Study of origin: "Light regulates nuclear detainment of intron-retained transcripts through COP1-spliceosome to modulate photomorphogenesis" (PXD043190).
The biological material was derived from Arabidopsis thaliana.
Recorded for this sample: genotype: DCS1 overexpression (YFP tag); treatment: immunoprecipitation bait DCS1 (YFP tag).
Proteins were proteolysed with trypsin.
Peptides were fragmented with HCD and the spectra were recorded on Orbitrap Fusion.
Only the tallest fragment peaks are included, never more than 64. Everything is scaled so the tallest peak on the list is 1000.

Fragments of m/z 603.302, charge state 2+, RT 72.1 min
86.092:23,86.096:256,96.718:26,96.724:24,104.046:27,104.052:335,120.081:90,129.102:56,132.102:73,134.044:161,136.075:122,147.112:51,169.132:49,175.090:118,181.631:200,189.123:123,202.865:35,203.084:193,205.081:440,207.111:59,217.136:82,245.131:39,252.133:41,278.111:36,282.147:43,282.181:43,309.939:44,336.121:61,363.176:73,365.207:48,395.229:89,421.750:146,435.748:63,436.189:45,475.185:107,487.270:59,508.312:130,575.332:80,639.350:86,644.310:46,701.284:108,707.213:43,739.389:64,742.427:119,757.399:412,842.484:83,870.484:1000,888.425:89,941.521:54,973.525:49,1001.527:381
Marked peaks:
134.044,y1
205.081,y2
336.121,y3
363.176,b4
644.310,b7
757.399,b8
870.484,b9
435.748,b9++
1001.527,b10
739.389,b8-H2O
842.484,a9
973.525,a10
175.090,internal MA-CO
203.084,internal MA
217.136,internal LM-CO
245.131,internal LM
395.229,internal PPSL
508.312,internal PPSLL
639.350,internal PPSLLM
86.096,immonium L/I
104.052,immonium M
Suggested sequence: GAPHPPSLLMAD
Assignment confidence: 99%
Lower-ranked matches: none
Elemental formula: C53H84N14O16S; Share of listed intensity explained: 67%; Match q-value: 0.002